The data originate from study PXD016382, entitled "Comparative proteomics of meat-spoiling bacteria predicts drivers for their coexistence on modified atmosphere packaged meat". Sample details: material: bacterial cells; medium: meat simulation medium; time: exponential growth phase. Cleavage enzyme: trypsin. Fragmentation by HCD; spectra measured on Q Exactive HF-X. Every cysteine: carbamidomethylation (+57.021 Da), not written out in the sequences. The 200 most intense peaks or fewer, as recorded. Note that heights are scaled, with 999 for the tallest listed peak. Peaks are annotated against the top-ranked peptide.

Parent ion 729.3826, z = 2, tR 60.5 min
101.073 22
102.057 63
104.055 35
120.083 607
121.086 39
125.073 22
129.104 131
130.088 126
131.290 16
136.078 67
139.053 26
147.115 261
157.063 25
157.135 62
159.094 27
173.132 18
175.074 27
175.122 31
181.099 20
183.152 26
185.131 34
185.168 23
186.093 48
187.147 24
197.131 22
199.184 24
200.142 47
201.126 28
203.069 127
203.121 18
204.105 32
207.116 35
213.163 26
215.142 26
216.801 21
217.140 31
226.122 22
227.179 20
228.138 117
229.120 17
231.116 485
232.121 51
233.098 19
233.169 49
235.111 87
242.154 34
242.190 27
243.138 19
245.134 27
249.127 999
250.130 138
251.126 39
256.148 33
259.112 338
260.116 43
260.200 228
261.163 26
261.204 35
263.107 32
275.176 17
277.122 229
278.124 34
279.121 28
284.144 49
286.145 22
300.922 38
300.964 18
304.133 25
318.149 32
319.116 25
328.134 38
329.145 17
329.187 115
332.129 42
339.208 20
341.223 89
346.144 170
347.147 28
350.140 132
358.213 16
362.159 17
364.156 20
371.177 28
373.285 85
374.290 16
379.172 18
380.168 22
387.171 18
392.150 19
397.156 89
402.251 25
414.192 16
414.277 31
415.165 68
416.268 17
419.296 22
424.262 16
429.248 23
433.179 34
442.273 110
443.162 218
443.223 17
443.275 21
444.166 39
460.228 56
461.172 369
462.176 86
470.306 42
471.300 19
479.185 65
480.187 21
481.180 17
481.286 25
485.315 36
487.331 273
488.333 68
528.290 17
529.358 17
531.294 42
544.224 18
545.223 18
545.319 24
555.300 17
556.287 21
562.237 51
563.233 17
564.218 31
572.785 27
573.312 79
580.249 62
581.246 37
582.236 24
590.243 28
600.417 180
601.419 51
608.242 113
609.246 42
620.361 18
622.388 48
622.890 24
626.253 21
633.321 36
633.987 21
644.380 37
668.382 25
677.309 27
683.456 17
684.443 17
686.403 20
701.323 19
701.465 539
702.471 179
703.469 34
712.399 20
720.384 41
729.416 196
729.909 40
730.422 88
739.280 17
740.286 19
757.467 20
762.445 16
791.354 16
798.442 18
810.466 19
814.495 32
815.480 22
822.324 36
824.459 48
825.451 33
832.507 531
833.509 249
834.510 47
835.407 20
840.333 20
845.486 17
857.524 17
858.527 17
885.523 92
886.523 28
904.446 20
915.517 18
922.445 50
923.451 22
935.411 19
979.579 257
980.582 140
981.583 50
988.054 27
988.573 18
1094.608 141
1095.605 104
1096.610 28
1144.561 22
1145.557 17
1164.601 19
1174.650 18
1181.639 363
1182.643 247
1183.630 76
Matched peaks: 147.115: y1 +K, 260.200: y2 +I, 373.285: y3 +I, 487.331: y4 +N, 600.417: y5 +I, 701.465: y6 +T, 832.507: y7 +M, 979.579: y8 +F, 1094.608: y9 +D, 1181.639: y10 +S, 277.122: b2 +EF, 364.156: b3 +S, 479.185: b4 +D, 626.253: b5 +F, 129.104: y1-H2O, 130.088: y1-NH3, 242.190: y2-H2O, 470.306: y4-NH3, 683.456: y6-H2O, 684.443: y6-NH3, 814.495: y7-H2O, 815.480: y7-NH3, 481.286: y8-H2O++, 259.112: b2-H2O, 346.144: b3-H2O, 461.172: b4-H2O, 608.242: b5-H2O, 739.280: b6-H2O, 840.333: b7-H2O, 102.057: a1, 249.127: a2, 175.074: SD-CO internal, 187.147: TI-CO internal, 197.131: TI-H2O internal, 199.184: II-CO internal, 200.142: IN-CO internal, 203.069: SD internal, 207.116: FS-CO internal, 215.142: TI internal, 227.179: II internal, 228.138: IN internal, 233.098: MT internal, 235.111: FS internal, 251.126: FM-CO internal, 263.107: DF internal, 279.121: FM internal, 329.187: TIN internal, 332.129: FSD-H2O internal, 341.223: INI internal, 350.140: FSD internal, 362.159: FMT-H2O internal, 380.168: FMT internal, 442.273: TINI internal, 460.228: MTIN internal, 481.180: SDFM internal, 104.055: M immonium, 120.083: F immonium, 121.086: F immonium M+1, 250.130: a2 M+1, 260.116: b2-H2O M+1, 261.204: y2 M+1, 278.124: b2 M+1, 347.147: b3-H2O M+1, 374.290: y3 M+1, 443.275: TINI internal M+1, 462.176: b4-H2O M+1, 480.187: b4 M+1, 488.333: y4 M+1, 601.419: y5 M+1, 609.246: b5-H2O M+1, 702.471: y6 M+1, 703.469: y6 M+2, 833.509: y7 M+1, 834.510: y7 M+2, 980.582: y8 M+1, 981.583: y8 M+2, 1095.605: y9 M+1, 1096.610: y9 M+2, 1182.643: y10 M+1
Plausible peptides:
1) EFSDFMTINIIK (confident, 99%)
Modifications: none
Formula: C67H104N14O20S
Monoisotopic mass: 1456.7272 Da
Precursor mass error: +16.1 ppm
Explained intensity: 68%
Bond coverage: 10 of 11
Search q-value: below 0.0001
Measured neutral mass: 1456.751 Da